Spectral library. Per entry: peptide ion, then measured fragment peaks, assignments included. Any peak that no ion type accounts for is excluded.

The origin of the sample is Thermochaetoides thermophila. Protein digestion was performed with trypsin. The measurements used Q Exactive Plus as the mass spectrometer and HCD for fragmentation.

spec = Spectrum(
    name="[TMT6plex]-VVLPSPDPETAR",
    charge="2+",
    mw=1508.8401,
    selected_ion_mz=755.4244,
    mz=[573.298, 541.390, 937.555, 230.170, 428.306, 969.462, 329.238, 1181.613, 301.243, 175.119, 1082.546, 347.203, 725.479, 513.395, 556.270],
    abundance=[100, 38, 37, 30, 29, 26, 22, 13, 10, 10, 8, 6, 5, 4, 4],
    label=["y5", "b3", "b7", "cleaved tag", "b2", "y9", "b1", "y11", "a1", "y1", "y10", "y3", "b5", "a3", "y5-NH3"]
)
How sure: firm, 99%

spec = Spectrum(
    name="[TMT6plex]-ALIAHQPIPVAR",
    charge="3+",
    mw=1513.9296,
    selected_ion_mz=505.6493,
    mz=[652.413, 598.411, 110.071, 442.277, 527.374, 432.268, 735.471, 368.238, 414.290, 425.249, 780.472, 499.974, 763.446, 175.119, 707.476, 183.149, 555.360, 266.124, 230.170, 301.206, 499.379, 221.642, 863.529, 169.133, 268.165, 570.417, 197.128, 211.144, 229.129, 386.296, 537.337, 246.156, 209.103],
    abundance=[100, 84, 40, 29, 28, 20, 16, 14, 13, 10, 9, 9, 8, 8, 6, 5, 5, 5, 5, 4, 3, 3, 3, 3, 3, 3, 2, 2, 2, 2, 2, 2, 1],
    label=["y6", "b4", "immonium H", "y4", "b3", "b6^2", "b5", "b5^2", "b2", "y4-NH3", "y7", "prec-NH3^3", "y7-NH3", "y1", "a5", "int PI-CO", "y5", "int HQ", "cleaved tag", "b1", "a3", "y4^2", "b6", "int PV-CO", "int PVA", "a4", "int PV", "int PI", "y2-NH3", "a2", "b8^2", "y2", "int AH"]
)
How sure: firm, 99%

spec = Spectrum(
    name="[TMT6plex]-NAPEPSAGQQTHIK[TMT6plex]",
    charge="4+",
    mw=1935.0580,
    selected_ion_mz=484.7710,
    mz=[415.249, 641.344, 599.839, 376.274, 648.367, 489.358, 626.417, 613.349, 556.323, 727.465, 344.212, 520.805, 387.254, 432.579, 230.170, 591.329, 227.102, 157.097, 639.858, 512.299, 855.525, 313.712, 639.361, 110.071, 185.092, 590.831, 167.081, 703.882, 419.754, 441.208, 838.498, 186.087, 1040.610, 257.124, 428.264, 419.260, 364.235],
    abundance=[100, 50, 35, 28, 26, 23, 22, 18, 17, 17, 16, 15, 14, 9, 9, 6, 5, 5, 5, 5, 5, 5, 5, 5, 4, 3, 3, 3, 3, 3, 3, 3, 2, 2, 2, 2, 2],
    label=["b2", "b4", "y9^2", "y1", "y10^2", "y2", "y3", "a4", "y8^2", "y4", "b1", "y7^2", "a2", "y10^3", "cleaved tag", "y9-NH3^2", "int PE", "int PS-CO", "y10-NH3^2", "b3", "y5", "y3^2", "y10-H2O^2", "immonium H", "int PS", "y9-H2O^2", "int PS-H2O", "y11-H2O^2", "y5-NH3^2", "int PSAGQ", "y5-NH3", "int GQ", "y7", "int QQ", "y5^2", "y5-H2O^2", "y4^2"]
)
How sure: firm, 99%

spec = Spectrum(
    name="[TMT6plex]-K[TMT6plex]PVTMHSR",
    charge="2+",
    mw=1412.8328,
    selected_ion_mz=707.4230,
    mz=[698.911, 827.418, 587.427, 698.416, 230.169, 175.118, 559.431, 576.851, 1239.723, 1015.634, 620.366, 810.393, 262.149, 382.182, 884.597, 110.070, 1152.697, 508.322, 1211.727, 783.547, 513.222, 158.091, 112.086, 809.411, 631.298, 442.801],
    abundance=[100, 84, 60, 45, 35, 30, 21, 16, 16, 15, 11, 9, 8, 7, 7, 6, 5, 4, 4, 4, 4, 4, 4, 4, 4, 3],
    label=["prec-NH3^2", "y7", "b1", "prec-H2O^2", "cleaved tag", "y1", "a1", "b6^2", "b7", "b5", "b7^2", "y7-NH3", "y2", "y3-NH3", "b4", "immonium H", "b6", "b5^2", "a7", "b3", "y4-NH3", "y1-NH3", "immonium R-NH3", "y7-H2O", "y5", "b4^2"]
)
How sure: firm, 99%

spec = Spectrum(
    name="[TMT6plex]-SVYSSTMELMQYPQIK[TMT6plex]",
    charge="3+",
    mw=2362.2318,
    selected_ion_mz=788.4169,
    mz=[714.470, 376.274, 1114.524, 854.443, 489.358, 877.532, 1227.608, 357.738, 230.170, 985.485, 136.075, 226.118, 836.435, 104.052, 243.134, 617.417, 261.089, 1358.650, 753.398, 579.332, 666.366],
    abundance=[100, 54, 50, 35, 26, 26, 23, 23, 20, 15, 14, 13, 12, 10, 9, 9, 9, 9, 8, 8, 5],
    label=["y4", "y1", "b8", "b6", "y2", "y5", "b9", "y4^2", "cleaved tag", "b7", "immonium Y", "int PQ", "b6-H2O", "immonium M", "int EL", "y3", "int ME", "b10", "b5", "b3", "b4"]
)
How sure: firm, 99%

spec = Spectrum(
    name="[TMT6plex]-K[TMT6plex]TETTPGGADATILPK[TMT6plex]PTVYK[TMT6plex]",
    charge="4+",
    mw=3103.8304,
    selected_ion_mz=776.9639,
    mz=[645.912, 836.506, 794.931, 708.889, 702.453, 510.309, 785.925, 1290.817, 744.409, 1043.616, 230.170, 851.472, 1019.611, 842.469, 757.118, 845.036, 651.373, 908.516, 772.464, 376.274, 459.785, 539.339, 809.520, 615.855, 587.347, 696.079, 908.014, 409.261, 758.995, 772.709, 902.552, 455.317],
    abundance=[100, 64, 52, 40, 36, 36, 35, 34, 30, 30, 25, 24, 22, 20, 18, 18, 15, 14, 13, 13, 13, 12, 12, 12, 11, 11, 11, 11, 10, 8, 8, 7],
    label=["y7^2", "y5", "b12^2", "b10^2", "y8^2", "b5^2", "b12-H2O^2", "y7", "b11^2", "y16^2", "cleaved tag", "b13^2", "b5", "b13-H2O^2", "b16^3", "y11^2", "b9^2", "b14^2 M+1", "prec-H2O^4", "y1", "b4^2", "y2", "y10^2", "b8^2", "b7^2", "y16^3", "b14^2", "b3^2", "y9^2", "prec-NH3^4", "y12^2", "int PK[TMT6plex]"]
)
How sure: firm, 99%